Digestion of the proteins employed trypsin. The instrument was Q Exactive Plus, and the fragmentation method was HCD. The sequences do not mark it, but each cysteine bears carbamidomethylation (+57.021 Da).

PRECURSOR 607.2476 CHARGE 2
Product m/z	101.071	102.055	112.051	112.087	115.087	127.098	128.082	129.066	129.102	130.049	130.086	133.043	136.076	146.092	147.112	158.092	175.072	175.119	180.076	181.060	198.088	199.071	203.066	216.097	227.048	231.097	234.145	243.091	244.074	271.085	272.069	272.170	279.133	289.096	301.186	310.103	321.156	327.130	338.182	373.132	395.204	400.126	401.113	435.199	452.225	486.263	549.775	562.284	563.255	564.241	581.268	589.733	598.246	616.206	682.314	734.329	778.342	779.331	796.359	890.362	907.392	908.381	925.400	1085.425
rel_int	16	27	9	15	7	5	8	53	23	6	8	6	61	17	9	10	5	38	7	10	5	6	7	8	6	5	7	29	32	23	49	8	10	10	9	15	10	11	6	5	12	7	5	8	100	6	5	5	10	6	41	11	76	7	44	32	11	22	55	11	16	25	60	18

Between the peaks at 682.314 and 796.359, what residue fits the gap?
Gap 114.045: asparagine (N), residue mass 114.043.

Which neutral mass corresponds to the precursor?
Result 1212.481 Da; calc: (m/z − 1.00728) × 2.

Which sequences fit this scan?
QCENTEGGYR
How sure: 99%

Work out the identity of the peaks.
175.12 y1, 338.18 y2, 395.20 y3, 452.23 y4, 581.27 y5, 682.31 y6, 796.36 y7, 925.40 y8, 1085.43 y9, 289.10 b2, 158.09 y1-NH3, 321.16 y2-NH3, 435.20 y4-NH3, 563.26 y5-H2O, 564.24 y5-NH3, 778.34 y7-H2O, 779.33 y7-NH3, 907.39 y8-H2O, 908.38 y8-NH3, 271.09 b2-H2O, 272.07 b2-NH3, 400.13 b3-H2O, 401.11 b3-NH3, 616.21 b5-NH3, 101.07 a1, 598.25 precursor-H2O²⁺, 198.09 internal-NT-H2O, 216.10 internal-NT, 231.10 internal-TE, 102.06 imm(E), 112.09 imm(R-NH3), 133.04 imm(C(cam)), 136.08 imm(Y)

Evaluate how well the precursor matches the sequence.
The calculated value is m/z 607.2488, and the resulting error is -1.9 ppm.

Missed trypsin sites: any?
The peptide contains none.

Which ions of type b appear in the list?
b2.